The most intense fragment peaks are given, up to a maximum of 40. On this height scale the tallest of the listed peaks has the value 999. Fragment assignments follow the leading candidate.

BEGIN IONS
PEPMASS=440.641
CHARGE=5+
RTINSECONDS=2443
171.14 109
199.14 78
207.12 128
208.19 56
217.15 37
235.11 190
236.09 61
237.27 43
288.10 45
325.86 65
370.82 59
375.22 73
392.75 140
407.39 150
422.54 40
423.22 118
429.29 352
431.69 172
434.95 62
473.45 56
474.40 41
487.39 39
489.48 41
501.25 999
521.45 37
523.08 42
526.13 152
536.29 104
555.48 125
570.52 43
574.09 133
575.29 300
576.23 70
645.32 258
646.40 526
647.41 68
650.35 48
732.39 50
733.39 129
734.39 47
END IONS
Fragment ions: {"574.09": "y5", "431.69": "y8++ +GAC[+57.0215]", "171.14": "b2 +LG", "487.39": "b8++", "536.29": "b9++ +P", "733.39": "b14++"}
Interpretation: LGRFLWSLPVAPGAC[+57.0215]EAINK
Posterior probability: 90%
Could also be: none found
Mods: carbamidomethylation on C15 | Chemical formula: C101H159N27O26S | Calculated monoisotopic mass: 2198.1670 Da | Matched intensity: 13% | Cleavages seen: 6 of 19 | Organism: Homo sapiens | Precursor neutral mass: 2198.169 Da | Residues the ladder does not order: L1-G2, R3-L8, V10-P12, G13-A14, E16-K20

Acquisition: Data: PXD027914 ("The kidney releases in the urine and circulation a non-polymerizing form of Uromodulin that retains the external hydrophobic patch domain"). Source organism: Homo sapiens. Cleavage enzyme: trypsin. Peptide fragmentation: CID. Expect fragment mass errors of up to 0.5 m/z.